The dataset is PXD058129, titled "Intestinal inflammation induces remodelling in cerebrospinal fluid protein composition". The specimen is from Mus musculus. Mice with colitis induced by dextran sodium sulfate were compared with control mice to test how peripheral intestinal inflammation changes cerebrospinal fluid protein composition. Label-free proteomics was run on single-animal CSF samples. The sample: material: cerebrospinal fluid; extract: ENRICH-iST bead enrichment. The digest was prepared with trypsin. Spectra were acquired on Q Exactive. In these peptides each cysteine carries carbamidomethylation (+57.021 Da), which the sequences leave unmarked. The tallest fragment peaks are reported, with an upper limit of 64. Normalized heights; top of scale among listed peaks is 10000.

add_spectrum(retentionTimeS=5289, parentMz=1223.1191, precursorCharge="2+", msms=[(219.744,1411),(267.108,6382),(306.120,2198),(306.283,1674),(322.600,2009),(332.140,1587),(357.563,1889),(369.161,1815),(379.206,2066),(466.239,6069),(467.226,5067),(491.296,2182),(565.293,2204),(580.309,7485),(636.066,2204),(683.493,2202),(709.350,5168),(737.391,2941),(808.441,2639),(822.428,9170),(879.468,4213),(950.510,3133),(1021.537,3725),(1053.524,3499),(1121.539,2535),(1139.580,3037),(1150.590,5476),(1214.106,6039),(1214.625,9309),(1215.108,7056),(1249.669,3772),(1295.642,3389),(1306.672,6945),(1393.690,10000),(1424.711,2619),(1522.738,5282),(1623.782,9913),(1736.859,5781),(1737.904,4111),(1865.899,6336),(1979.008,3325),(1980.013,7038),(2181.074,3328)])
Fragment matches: b2 = 267.108 | y3 = 379.206 | y4 = 466.239 | b4 = 467.226 | b5 = 580.309 | b6 = 709.350 | y7 = 737.391 | y8 = 808.441 | b7 = 822.428 | y9 = 879.468 | y10 = 950.510 | y11 = 1021.537 | b10-H2O = 1121.539 | b10 = 1139.580 | y12 = 1150.590 | p-H2O^2+ = 1214.106 | p-NH3^2+ = 1214.625 | y13 = 1249.669 | b12 = 1295.642 | y14 = 1306.672 | y15 = 1393.690 | b13 = 1424.711 | y16 = 1522.738 | y17 = 1623.782 | y18 = 1736.859 | y19 = 1865.899 | y20 = 1979.008 | b20 = 1980.013
Putative IDs: {"HETVLELTESGVEAAAASAISFGR": "almost certain, 99%"}
Chemical formula: C105H169N29O38
Calculated monoisotopic mass: 2444.2183 Da
Error: +2.2 ppm
Residues the ladder does not order: H1-E2, T3-V4, S18-I20, F22-R24